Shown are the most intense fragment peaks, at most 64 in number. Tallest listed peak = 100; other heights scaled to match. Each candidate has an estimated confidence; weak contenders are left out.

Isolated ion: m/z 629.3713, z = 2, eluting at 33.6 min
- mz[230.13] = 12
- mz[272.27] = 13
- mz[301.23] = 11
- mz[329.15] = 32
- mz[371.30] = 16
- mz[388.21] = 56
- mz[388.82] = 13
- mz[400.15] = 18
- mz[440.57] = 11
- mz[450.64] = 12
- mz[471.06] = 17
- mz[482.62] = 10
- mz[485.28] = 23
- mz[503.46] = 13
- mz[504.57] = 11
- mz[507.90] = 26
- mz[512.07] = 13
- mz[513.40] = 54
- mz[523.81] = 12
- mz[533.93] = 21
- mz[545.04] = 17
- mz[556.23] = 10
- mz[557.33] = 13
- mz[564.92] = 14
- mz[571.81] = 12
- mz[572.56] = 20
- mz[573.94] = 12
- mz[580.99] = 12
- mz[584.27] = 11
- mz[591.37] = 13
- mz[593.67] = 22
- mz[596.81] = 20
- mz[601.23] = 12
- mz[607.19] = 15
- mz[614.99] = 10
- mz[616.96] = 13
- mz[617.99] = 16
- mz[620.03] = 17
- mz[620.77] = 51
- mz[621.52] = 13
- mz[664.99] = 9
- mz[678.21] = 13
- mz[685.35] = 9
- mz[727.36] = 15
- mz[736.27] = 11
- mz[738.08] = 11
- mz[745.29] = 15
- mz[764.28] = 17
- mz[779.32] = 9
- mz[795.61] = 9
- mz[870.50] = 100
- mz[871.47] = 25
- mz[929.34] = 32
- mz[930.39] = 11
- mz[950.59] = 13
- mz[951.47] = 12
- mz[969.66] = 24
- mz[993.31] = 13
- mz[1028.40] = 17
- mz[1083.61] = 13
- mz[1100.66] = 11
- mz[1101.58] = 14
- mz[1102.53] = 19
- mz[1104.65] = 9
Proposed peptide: [+229.1629]-VALLEDVNR
ID confidence: 0.99
Lower-ranked matches: nothing close
Modified residues: a TMT 6/10/11-plex tag on the N-terminus | Intensity explained: 42% | Cleavages seen: 6 of 8 | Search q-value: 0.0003 | Species: Homo sapiens | Neutral mass: 1256.728 Da
Identified fragments: 388.21 = y3, 745.29 = y6, 929.34 = y8, 329.15 = b1, 400.15 = b2, 513.40 = b3, 870.50 = b6, 969.66 = b7, 1083.61 = b8, 301.23 = a1, 485.28 = a3, 727.36 = y6-H2O or a5, 620.77 = prec-H2O 2+, 871.47 = b6 isotope, 930.39 = y8 isotope

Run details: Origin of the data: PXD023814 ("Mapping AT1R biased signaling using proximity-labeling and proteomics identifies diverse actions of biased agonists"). Organism: Homo sapiens. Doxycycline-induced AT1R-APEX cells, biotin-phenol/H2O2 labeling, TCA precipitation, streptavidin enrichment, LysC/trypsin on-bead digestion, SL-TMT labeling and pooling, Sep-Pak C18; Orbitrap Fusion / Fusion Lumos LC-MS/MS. Recorded for this sample: material: cells (streptavidin-enriched proximity-labeled proteins); genotype: doxycycline-inducible AT1R-APEX overexpression; extract: biotin-streptavidin enrichment; method: TMT multiplexed labeling, Orbitrap. Proteins were cut into peptides with trypsin. Fragmentation was done with CID. Fragments were measured at unit resolution, so match them within 0.5 m/z.